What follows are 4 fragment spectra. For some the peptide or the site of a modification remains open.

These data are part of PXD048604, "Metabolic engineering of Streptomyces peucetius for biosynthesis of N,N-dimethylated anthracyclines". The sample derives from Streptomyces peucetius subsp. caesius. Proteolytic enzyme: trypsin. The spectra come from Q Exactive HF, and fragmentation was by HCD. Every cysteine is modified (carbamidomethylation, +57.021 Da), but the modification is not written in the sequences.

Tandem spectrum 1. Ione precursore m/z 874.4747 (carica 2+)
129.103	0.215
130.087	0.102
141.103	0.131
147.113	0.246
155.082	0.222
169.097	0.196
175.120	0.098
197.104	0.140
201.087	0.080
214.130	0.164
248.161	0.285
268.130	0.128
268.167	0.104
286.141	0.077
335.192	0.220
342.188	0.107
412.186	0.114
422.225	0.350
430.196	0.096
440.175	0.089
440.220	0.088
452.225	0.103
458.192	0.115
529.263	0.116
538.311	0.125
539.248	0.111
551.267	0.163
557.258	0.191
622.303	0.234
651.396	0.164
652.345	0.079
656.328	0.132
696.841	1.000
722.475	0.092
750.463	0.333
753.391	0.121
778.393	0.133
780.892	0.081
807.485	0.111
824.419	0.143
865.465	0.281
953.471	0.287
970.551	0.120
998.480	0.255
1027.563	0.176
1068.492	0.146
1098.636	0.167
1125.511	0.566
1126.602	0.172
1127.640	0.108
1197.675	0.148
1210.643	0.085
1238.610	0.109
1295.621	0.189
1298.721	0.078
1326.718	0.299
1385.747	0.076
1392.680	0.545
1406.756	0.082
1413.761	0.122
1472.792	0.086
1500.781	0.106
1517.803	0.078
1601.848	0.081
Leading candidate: GRQPVLVGYGVAESSTK - 99%
Bonds covered: 14 of 16
Fragment annotation:
mz,ion
422.225,y4
750.463,b7
1326.718,b13
248.161,y2
865.465,parent-H2O 2+
998.480,y10
147.113,y1
622.303,y6
335.192,y3
129.103,y1-H2O
1027.563,b10
651.396,b6
214.130,b2
551.267,y5
1197.675,b12
197.104,b2-NH3
778.393,y8
538.311,b5
1413.761,b14
970.551,b9
807.485,b8
342.188,b3
1500.781,b15
130.087,y1-NH3
1472.792,a15
1210.643,y12
1406.756,y14
201.087,int AE
1298.721,a13
1385.747,a14
Looks chimeric with: TSPAPGIGDEATTVNYR, charge 2, m/z 874.93; its peaks: y1 175.120, b3 286.141, y3 452.225, y5 652.345, y6 753.391, y8 953.471, y9 1068.492, y10 1125.511, y11 1238.610, y12 1295.621, y13 1392.680

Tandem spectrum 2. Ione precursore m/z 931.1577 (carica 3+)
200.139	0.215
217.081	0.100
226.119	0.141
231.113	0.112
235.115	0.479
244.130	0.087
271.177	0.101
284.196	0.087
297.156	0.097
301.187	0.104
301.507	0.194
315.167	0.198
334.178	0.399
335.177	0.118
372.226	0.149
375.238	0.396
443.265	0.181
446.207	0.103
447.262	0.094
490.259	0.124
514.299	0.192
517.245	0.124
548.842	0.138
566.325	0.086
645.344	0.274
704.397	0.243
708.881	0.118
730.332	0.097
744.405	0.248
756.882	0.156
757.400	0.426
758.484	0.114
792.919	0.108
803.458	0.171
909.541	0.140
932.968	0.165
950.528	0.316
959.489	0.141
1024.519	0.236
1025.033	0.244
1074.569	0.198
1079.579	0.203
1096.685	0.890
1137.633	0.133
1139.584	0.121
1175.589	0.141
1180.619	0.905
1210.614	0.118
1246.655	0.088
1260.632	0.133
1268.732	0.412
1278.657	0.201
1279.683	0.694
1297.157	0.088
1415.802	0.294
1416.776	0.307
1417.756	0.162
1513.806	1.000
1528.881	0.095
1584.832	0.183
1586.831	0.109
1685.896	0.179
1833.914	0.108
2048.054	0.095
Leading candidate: KATAAAMVGSAFTAPHVTEFVTIDVTR - 50%; KATAAAMVGSAFTAPHVTEFVTLDVTR - 50%
Fragment annotation (top candidate):
mz,ion
1513.806,y13
1180.619,y10
1279.683,y11
757.400,y13 2+
375.238,y3
950.528,y8
1416.776,y12
645.344,b7
744.405,b8
704.397,y6
1024.519,y19 2+
200.139,b2
1079.579,y9
1278.657,b14
315.167,int ATAA
514.299,b6
1584.832,y14
443.265,b5
1685.896,y15
803.458,y7
756.882,b16 2+
372.226,b4
959.489,b11
226.119,int ATA-H2O
1260.632,b14-H2O
490.259,y4
1139.584,y21 2+
708.881,y12 2+
1210.614,y23 2+
792.919,y14 2+
301.187,b3
2048.054,y19
244.130,int ATA
Looks chimeric with: YAVLFGDPQLALTAVKR, charge 2, m/z 931.53; its peaks: b3 334.178, b4 447.262, y7 758.484, y10 1096.685, y12 1268.732, y13 1415.802, y14 1528.881

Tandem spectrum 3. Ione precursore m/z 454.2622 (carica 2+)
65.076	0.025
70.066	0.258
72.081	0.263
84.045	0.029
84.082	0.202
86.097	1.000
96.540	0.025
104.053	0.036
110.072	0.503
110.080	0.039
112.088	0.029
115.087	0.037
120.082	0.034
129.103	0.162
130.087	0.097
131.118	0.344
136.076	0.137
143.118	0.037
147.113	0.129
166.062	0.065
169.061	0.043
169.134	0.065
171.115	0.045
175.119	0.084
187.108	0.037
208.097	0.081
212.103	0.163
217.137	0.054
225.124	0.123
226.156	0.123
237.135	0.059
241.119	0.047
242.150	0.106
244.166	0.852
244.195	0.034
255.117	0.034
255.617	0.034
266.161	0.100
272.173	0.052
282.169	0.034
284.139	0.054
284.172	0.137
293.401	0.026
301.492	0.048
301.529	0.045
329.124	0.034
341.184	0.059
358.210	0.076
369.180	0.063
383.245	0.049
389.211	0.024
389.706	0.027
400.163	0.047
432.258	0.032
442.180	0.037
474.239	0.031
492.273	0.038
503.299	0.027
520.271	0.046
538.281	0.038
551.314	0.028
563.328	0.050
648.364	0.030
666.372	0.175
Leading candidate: LQPWVHK - 90%
Bonds covered: 3 of 6
Fragment annotation:
mz,ion
86.097,immonium L/I
110.072,immonium H
72.081,immonium V
70.066,immonium P
84.082,immonium K-NH3
666.372,y5
129.103,y1-H2O
284.172,y2
147.113,y1
225.124,b2-NH3
242.150,b2
266.161,y2-H2O
130.087,y1-NH3
237.135,int VH
284.139,int PW
84.045,immonium Q-NH3

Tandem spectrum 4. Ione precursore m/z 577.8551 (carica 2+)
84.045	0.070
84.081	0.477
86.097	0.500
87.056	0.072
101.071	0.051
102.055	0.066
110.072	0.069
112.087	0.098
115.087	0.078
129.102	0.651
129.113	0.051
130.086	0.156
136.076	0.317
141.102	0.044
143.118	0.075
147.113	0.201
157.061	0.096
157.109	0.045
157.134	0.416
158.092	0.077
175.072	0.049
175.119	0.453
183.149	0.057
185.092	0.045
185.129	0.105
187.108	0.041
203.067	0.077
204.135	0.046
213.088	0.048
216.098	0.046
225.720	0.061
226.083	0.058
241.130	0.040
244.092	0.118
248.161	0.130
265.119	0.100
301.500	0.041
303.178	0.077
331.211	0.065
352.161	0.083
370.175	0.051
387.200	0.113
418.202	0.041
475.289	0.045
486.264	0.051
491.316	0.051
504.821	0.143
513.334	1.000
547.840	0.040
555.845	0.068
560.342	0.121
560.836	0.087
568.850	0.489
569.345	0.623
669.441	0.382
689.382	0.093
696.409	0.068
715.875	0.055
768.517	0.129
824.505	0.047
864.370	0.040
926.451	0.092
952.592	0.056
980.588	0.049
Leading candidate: ETRVPIKGVR - 99%
Bonds covered: 6 of 9
Fragment annotation:
mz,ion
513.334,y9 2+
569.345,parent-NH3 2+
86.097,immonium L/I
568.850,parent-H2O 2+
84.081,immonium K-NH3
175.119,y1
669.441,y6
504.821,y9-NH3 2+
768.517,y7
387.200,b3
112.087,immonium R-NH3
158.092,y1-NH3
84.045,immonium E-H2O
696.409,b6
102.055,a1
331.211,y3
952.592,a9
486.264,b4
370.175,b3-NH3
129.113,immonium R
980.588,b9
213.088,b2-H2O
824.505,b7
157.109,y1-H2O